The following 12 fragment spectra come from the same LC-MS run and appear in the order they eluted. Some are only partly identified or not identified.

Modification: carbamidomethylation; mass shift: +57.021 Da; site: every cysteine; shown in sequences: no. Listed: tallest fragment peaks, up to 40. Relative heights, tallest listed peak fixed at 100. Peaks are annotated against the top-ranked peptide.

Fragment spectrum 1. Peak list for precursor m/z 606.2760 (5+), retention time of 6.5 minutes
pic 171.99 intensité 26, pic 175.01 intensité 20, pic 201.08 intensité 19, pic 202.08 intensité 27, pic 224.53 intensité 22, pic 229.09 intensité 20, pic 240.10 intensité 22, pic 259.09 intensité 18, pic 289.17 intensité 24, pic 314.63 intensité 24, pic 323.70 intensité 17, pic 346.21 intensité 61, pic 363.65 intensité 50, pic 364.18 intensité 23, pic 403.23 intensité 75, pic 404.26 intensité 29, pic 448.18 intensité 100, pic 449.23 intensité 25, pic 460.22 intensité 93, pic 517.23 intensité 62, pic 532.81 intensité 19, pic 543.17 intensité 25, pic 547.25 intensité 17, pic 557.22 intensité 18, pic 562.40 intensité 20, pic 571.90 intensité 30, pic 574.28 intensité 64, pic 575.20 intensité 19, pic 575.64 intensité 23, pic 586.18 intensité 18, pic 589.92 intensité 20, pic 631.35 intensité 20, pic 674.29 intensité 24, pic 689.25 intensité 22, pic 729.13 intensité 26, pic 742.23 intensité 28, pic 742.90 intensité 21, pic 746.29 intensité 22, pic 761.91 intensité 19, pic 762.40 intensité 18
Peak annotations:
ion	m/z
y1	175.01
y5(2+)	202.08
y7(2+)	259.09
y3	289.17
b6-H3PO4(2+)	323.70
y4	346.21
y5	403.23
y5 M+1	404.26
b4-H3PO4	448.18
b4-H3PO4 M+1	449.23
y6	460.22
y7	517.23
y8-NH3	557.22
y8	574.28
y8 M+1	575.20
y9	631.35
Rank 1: RAHT(+79.97)PTPGIYMGRPTHSGGGGGGGGGGGGGGGGR 30% / RAHTPTPGIYMGRPTHS(+79.97)GGGGGGGGGGGGGGGGR 30% / RAHTPT(+79.97)PGIYMGRPTHSGGGGGGGGGGGGGGGGR 15%

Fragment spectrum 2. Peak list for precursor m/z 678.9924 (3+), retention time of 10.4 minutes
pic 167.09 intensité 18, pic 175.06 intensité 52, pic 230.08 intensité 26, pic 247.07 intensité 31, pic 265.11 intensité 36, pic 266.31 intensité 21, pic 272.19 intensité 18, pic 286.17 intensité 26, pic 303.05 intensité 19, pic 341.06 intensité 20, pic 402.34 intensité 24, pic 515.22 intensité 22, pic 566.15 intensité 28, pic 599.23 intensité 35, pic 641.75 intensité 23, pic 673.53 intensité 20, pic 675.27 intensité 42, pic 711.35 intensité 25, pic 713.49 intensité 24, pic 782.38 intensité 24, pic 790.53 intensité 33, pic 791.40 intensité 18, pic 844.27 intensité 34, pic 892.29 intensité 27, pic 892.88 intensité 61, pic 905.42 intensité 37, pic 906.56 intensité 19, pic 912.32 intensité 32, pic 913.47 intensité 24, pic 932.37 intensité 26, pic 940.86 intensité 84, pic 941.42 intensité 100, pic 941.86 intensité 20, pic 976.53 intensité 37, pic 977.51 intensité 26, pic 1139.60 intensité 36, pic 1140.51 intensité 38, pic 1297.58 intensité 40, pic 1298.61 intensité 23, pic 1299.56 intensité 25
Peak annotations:
ion	m/z
y1	175.06
y2-NH3	286.17
y2	303.05
y3	402.34
y4	515.22
y5	675.27
y12(2+)	713.49
y6	790.53
y6 M+1	791.40
y7	905.42
y7 M+1	906.56
y15(2+)	912.32
y8	976.53
y8 M+1	977.51
y9	1139.60
y11	1297.58
y11 M+1	1298.61
Rank 1: LPCTHKGTYADDCLVQR at M+1 99%

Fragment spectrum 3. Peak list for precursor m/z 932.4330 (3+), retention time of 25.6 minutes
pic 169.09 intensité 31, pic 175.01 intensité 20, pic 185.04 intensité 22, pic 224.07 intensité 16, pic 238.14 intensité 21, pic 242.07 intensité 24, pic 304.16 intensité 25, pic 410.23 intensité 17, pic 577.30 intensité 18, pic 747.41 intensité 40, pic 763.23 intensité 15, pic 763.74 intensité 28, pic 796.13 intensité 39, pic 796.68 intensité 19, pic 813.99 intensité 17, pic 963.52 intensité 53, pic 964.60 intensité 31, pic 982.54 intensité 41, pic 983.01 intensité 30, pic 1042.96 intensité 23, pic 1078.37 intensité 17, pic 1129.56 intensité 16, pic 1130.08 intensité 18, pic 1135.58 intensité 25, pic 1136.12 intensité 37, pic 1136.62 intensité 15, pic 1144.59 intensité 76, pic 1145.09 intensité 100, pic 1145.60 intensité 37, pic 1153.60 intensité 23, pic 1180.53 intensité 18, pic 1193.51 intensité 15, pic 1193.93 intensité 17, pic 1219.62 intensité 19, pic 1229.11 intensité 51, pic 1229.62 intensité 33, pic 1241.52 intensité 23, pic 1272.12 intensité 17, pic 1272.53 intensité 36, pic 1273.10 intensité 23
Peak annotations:
ion	m/z
y1	175.01
b3-H2O	224.07
b3	242.07
y2	304.16
b5	410.23
y5	577.30
y7	747.41
y21(3+)	796.13
y9	963.52
y9 M+1	964.60
y17(2+)	982.54
y10	1078.37
y20-H2O(2+)	1136.12
y21-H3PO4(2+) or b22-H2O(2+)	1144.59
y20(2+)	1145.09
b22(2+)	1153.60
y22-H3PO4(2+)	1180.53
y21(2+)	1193.93
y22(2+)	1229.11
y11	1241.52
y24-H3PO4(2+)	1272.12
Rank 1: GPSPAPASS(+79.97)PKREVLYDSEGLSGEER 85% / GPSPAPAS(+79.97)SPKREVLYDSEGLSGEER 10%

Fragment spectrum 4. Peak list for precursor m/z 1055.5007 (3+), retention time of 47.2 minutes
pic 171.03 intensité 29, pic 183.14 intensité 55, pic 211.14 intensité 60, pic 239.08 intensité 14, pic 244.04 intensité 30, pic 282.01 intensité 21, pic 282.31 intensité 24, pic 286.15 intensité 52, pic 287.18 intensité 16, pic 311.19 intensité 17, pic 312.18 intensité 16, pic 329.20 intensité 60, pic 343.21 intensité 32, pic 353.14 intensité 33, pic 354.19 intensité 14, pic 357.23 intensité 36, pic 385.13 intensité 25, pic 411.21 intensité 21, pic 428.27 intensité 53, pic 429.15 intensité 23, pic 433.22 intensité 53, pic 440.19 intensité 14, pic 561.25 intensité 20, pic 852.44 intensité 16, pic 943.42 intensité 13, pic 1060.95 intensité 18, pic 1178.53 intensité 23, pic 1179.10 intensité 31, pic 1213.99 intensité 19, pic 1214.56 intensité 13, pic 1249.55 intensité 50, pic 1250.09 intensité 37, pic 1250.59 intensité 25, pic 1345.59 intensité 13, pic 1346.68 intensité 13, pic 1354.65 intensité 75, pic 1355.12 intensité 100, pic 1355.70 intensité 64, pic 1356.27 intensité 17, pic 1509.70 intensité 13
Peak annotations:
ion	m/z
b2	171.03
b3	286.15
y3-NH3	329.20
b4	343.21
a5	428.27
y4	433.22
y5	561.25
y7	852.44
y18-H2O(2+)	1060.95
y20(2+)	1179.10
y21(2+)	1214.56
y22(2+)	1250.09
y24(2+)	1355.12
Rank 1: VADGLPLAASMQEDEQSGRDLQ(+0.98)QYQSQAK 20% / VADGLPLAASMQEDEQSGRDLQQYQSQAK at M+1 10%

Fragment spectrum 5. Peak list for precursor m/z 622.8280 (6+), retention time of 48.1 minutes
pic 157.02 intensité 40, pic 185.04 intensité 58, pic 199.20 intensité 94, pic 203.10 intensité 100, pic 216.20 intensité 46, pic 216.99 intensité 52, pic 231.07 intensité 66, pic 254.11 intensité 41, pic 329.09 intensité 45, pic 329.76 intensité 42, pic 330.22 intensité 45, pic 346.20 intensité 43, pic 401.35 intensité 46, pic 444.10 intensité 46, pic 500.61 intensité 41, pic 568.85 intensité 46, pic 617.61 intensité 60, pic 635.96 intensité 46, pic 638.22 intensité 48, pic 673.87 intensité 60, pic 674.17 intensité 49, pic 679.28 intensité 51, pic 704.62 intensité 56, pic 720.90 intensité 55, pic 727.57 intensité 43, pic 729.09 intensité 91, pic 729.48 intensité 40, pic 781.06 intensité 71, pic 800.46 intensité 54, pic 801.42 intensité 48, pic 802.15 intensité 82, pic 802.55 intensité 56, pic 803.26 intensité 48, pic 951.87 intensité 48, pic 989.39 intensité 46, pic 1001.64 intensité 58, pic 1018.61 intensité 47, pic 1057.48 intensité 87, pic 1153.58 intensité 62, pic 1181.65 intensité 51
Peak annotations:
ion	m/z
a2	203.10
b2	231.07
y12(2+)	729.09
y16(2+)	951.87
y8	1001.64
y20(2+)	1181.65
Rank 1: TESSGIETEPTVHHLPLSTEKVVQETVLVEERR at M+2 90%

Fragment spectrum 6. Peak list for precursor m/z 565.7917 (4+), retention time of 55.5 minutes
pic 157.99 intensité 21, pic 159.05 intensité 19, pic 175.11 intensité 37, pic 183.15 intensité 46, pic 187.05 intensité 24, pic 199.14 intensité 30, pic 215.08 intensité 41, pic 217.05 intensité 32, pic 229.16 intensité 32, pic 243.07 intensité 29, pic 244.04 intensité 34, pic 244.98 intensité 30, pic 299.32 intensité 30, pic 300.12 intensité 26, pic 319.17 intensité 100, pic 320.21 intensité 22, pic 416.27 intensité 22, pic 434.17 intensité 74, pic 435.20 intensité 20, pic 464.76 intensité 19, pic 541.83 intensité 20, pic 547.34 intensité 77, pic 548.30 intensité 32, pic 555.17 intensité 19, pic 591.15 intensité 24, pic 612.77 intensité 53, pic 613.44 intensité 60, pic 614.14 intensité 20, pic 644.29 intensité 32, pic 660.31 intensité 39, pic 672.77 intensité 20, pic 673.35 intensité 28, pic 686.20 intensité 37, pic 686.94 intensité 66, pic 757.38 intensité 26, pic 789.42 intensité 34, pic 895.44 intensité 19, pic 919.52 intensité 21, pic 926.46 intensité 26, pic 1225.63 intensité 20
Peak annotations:
ion	m/z
y1-NH3 or a2	157.99
y1	175.11
b3	299.32
y3	319.17
y4-H2O	416.27
y4	434.17
y4 M+1	435.20
y5	547.34
y5 M+1	548.30
b11(2+)	612.77
y6	660.31
b12(2+)	686.20
y7	789.42
Rank 1: KGLPPSHTQYDFVELLDGSR at M+1 99%

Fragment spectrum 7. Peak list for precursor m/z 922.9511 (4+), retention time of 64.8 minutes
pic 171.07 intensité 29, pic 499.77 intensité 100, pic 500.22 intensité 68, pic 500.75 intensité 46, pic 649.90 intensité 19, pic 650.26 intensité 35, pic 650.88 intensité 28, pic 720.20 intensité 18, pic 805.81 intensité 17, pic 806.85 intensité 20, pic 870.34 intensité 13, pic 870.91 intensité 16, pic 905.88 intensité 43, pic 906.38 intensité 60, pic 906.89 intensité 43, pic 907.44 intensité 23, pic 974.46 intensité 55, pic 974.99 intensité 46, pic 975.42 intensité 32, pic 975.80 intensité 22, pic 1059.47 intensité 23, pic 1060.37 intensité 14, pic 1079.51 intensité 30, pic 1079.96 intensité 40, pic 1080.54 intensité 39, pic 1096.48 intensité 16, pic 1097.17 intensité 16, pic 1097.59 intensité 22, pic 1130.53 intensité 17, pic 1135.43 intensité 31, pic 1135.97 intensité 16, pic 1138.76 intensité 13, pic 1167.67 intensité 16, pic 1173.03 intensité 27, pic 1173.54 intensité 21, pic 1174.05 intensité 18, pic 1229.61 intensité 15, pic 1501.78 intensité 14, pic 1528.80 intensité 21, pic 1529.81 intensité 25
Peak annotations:
ion	m/z
b2	171.07
y7(2+)	499.77
y16(3+)	650.26
y18(3+)	720.20
y13(2+)	805.81
b15(2+) or y14(2+)	870.34
y15(2+)	906.38
y16(2+) or b17(2+)	974.46
y18(2+)	1079.96
y8-NH3 or y27(3+)	1096.48
b20(2+)	1138.76
b10	1229.61
b13	1528.80
b13 M+1	1529.81
Rank 1: AVIDLNNRWFNGQPIHAELSPVTDFREACCR at M+3 90%

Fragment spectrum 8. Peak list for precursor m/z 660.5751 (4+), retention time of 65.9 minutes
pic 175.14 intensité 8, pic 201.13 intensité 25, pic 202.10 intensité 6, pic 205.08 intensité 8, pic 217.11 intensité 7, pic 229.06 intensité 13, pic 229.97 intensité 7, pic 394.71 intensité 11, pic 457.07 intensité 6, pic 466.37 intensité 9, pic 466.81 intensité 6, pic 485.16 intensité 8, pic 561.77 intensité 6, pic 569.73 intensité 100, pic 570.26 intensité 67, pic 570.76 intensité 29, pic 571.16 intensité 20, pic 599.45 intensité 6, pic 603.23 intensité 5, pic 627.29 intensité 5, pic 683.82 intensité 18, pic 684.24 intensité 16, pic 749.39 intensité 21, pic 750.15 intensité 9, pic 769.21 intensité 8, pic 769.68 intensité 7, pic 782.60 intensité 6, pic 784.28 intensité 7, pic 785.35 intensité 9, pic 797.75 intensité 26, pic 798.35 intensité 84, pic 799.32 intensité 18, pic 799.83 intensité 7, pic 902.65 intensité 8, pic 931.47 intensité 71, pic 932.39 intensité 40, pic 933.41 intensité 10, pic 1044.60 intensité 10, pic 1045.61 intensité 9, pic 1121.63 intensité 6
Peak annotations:
ion	m/z
y1	175.14
b2	205.08
b8(2+)	466.37
y9(2+)	569.73
y14(3+)	570.26
b5	603.23
y10(2+)	627.29
y11(2+)	683.82
y12(2+)	749.39
y19(3+)	769.21
y13(2+)	797.75
b8	931.47
b8 M+1	932.39
b9	1044.60
b9 M+1	1045.61
y9-NH3	1121.63
Rank 1: FGEIRNVDIPMLDPYREEMTGR at M+1 99%

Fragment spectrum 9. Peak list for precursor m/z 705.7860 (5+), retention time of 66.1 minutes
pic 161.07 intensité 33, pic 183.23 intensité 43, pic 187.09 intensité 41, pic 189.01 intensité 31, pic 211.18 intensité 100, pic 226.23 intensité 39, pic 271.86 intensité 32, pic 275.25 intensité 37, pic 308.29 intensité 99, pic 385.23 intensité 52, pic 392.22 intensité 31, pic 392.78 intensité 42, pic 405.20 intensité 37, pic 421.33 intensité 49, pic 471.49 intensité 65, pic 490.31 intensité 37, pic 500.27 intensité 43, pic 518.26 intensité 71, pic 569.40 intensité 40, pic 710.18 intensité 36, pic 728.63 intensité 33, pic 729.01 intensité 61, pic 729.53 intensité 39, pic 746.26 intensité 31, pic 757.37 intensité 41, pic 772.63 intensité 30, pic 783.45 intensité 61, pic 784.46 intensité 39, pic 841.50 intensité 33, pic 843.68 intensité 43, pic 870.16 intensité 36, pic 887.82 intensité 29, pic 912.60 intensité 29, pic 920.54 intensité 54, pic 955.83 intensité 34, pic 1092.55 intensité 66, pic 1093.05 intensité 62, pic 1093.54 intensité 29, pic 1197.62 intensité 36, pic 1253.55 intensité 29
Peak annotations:
ion	m/z
a2	161.07
b2	189.01
y2	275.25
b4-H2O	385.23
y4	471.49
b5	500.27
y20(3+)	729.01
y7	783.45
y7 M+1	784.46
b9 or b18(2+)	920.54
y20(2+)	1092.55
Rank 1: TSTLPPLPLPPLLPGDDDMDSPKETLPSKPVKK at M+1 90%

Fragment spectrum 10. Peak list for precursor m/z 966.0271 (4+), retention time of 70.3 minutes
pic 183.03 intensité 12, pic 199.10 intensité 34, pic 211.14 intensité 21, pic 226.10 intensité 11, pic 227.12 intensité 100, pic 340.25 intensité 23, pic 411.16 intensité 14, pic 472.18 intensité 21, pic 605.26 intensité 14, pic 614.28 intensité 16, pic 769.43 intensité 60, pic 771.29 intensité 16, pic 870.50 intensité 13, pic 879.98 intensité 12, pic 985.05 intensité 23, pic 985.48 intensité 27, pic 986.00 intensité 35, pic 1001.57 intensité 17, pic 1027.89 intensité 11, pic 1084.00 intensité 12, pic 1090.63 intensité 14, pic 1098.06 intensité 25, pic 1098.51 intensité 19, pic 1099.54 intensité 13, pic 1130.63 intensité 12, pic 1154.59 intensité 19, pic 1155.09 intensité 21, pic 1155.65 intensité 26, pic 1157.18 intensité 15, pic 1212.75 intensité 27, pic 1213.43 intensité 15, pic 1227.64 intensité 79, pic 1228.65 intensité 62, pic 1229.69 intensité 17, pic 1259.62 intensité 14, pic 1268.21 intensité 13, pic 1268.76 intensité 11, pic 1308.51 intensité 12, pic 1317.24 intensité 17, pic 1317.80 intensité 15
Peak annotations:
ion	m/z
b4(2+)	211.14
b7(2+)	411.16
y4	472.18
y11(2+)	614.28
y7	769.43
y8	870.50
b16(2+)	879.98
b18(2+)	985.48
y9	1001.57
b20(2+)	1098.06
y10	1130.63
b21(2+)	1155.09
y11	1227.64
y11 M+1	1228.65
b24-H2O(2+) or y12-H2O	1308.51
b24(2+)	1317.24
Rank 1: SLYGERDIASKKPLLSPIPELPEVPEMTPSIPSIR at M+1 90%

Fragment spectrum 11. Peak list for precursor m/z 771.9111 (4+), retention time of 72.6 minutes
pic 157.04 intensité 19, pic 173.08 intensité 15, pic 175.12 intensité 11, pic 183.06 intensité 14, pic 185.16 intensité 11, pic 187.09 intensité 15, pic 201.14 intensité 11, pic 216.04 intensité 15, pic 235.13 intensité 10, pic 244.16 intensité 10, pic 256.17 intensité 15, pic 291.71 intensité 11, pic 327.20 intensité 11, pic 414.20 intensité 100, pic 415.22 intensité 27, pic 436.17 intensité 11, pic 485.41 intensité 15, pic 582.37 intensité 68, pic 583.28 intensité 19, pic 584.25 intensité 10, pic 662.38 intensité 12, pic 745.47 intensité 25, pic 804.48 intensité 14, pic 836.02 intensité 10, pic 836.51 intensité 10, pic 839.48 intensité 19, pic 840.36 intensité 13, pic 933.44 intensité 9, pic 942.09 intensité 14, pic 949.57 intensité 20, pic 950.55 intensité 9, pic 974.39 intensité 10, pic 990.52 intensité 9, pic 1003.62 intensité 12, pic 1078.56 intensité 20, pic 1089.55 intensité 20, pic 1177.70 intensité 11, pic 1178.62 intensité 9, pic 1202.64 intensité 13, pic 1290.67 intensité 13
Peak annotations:
ion	m/z
b2	157.04
b3	256.17
y6(2+)	291.71
b4	327.20
y4	414.20
y4 M+1	415.22
y5	485.41
y6	582.37
y6 M+1	583.28
y7	745.47
b9	839.48
b9 M+1	840.36
y9	949.57
y9 M+1	950.55
b19(2+)	1003.62
y10	1078.56
b11	1089.55
y11	1177.70
y11 M+1	1178.62
b12	1202.64
y12	1290.67
Rank 1: GVVAIRDGAYSLFDNSKLVEGFYPAPGLK at M+1 98%

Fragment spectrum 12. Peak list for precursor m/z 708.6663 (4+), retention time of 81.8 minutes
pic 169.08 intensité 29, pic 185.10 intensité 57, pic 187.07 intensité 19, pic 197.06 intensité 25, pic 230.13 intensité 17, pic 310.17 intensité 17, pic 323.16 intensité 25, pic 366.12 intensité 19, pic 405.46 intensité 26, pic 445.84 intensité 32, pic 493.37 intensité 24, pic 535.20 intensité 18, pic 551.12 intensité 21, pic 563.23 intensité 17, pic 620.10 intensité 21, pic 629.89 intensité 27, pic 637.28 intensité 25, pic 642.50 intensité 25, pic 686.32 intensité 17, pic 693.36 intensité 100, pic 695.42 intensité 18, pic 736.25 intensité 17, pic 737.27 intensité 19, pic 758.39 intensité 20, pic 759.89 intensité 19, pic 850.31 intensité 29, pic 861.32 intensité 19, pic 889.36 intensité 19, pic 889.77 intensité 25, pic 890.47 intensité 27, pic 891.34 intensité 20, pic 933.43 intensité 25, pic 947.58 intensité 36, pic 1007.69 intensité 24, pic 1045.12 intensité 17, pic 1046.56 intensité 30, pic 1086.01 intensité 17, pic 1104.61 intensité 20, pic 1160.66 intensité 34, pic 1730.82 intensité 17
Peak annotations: no assignments
Rank 1: no reliable match

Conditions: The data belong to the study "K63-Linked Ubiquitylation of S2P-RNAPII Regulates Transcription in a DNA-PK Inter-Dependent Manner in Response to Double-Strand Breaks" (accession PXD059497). The sample analysed here came from Homo sapiens. Sample conditions: strain: U2OS; material: cell lysate immunoprecipitate; treatment: neocarzinostatin; time: 2 h; antibody: S2P-RNAPII; extract: immunoprecipitation, on-bead digestion. Proteins were digested with trypsin. Instrument: Orbitrap Fusion Lumos; fragmentation: HCD. MS2 resolution: low (0.5 m/z tolerance).